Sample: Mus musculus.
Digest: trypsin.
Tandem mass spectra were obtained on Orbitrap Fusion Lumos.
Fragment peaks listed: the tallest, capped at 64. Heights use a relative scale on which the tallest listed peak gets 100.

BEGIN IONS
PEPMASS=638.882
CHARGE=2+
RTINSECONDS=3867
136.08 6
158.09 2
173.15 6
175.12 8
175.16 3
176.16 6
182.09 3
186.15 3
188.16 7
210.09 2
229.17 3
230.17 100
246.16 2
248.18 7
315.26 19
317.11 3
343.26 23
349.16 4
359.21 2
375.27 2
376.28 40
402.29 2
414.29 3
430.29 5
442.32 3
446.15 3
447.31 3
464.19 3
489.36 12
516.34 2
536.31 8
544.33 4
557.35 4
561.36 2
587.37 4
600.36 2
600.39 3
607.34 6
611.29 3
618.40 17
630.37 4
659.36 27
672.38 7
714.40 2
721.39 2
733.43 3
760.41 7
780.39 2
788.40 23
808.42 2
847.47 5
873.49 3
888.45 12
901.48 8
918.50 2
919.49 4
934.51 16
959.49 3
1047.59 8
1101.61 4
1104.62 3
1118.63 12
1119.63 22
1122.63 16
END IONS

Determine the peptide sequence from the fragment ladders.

For the precursor at m/z 638.882 in charge state 2+, the neutral mass is 1275.749 Da.

y ions: C-terminus first, starting mass water plus a proton (19.018):
y1 376.28: +357.26 = K(+229.16)
y2 489.36: +113.08 = L/I
y3 618.40: +129.04 = E
y4 733.43: +115.03 = D
y5 847.47: +114.04 = N
y6 934.51: +87.04 = S
Gap between the last y ion and the whole peptide (MH+): 342.25 = L/I with the terminal +229.16

b ions: N-terminus first, starting mass one proton (1.007):
b1 343.26: +342.25 = L/I with the terminal +229.16
b2 430.29: +87.03 = S
b3 544.33: +114.04 = N
b4 659.36: +115.03 = D
b5 788.40: +129.04 = E
b6 901.48: +113.08 = L/I
The last b ion falls 357.27 short of MH+ minus water, which corresponds to K(+229.16)

matched_peptide = [TMT6plex]-LSNDEIK[TMT6plex]; calculated_mass = 1275.744 Da. The steps do not tell L from I, so the letters chosen there are not shown by the ladders.

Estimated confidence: almost certain, 99%
Fragment ions: 230.17 (intact tag), 315.26 (a1), 317.11 (int SND), 343.26 (b1), 376.28 (y1), 402.29 (a2), 430.29 (b2), 446.15 (int SNDE), 489.36 (y2), 516.34 (a3), 544.33 (b3), 600.39 (y3-H2O), 618.40 (y3), 630.37 (prec-NH3++), 659.36 (b4), 733.43 (y4), 760.41 (a5), 788.40 (b5), 847.47 (y5), 873.49 (a6), 901.48 (b6), 934.51 (y6)